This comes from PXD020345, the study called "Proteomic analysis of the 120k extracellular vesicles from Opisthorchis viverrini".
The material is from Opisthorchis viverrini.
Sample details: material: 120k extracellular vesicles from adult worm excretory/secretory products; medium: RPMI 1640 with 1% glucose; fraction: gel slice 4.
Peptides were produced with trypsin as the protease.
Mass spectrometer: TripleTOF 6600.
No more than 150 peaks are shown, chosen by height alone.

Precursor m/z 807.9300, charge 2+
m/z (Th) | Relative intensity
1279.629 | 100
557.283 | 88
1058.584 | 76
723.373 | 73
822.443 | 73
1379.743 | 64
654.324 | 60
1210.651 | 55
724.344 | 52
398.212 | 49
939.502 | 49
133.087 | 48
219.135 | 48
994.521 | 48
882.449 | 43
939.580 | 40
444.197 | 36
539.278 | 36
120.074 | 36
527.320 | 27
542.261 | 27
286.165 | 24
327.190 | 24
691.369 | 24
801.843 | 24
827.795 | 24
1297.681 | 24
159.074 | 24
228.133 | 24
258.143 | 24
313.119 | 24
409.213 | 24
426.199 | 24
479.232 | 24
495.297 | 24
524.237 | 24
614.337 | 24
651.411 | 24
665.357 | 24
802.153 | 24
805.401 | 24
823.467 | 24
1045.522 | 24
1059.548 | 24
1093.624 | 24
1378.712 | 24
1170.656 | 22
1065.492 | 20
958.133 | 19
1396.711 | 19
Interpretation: DGISALPDLTNLSVVT
Confidence in the match: very likely, 90%
Lower-ranked matches: -
Modifications: none | Formula: C70H119N17O26 | Calculated mass: 1613.8512 Da | Precursor error: -3.6 ppm | Bonds covered: 5 of 15 | Order taken from the database: D1-L6, P7-L9, T10-L12, V15-T16
Fragment matches: 1279.629 b13-H2O+, 557.283 b6+, 1058.584 y10+, 1210.651 b12+, 219.135 y2+, 882.449 b9+, 539.278 b6-H2O+, 1297.681 b13+, 258.143 a3+, 426.199 b5-H2O+, 1378.712 b14-H2O+, 1396.711 b14+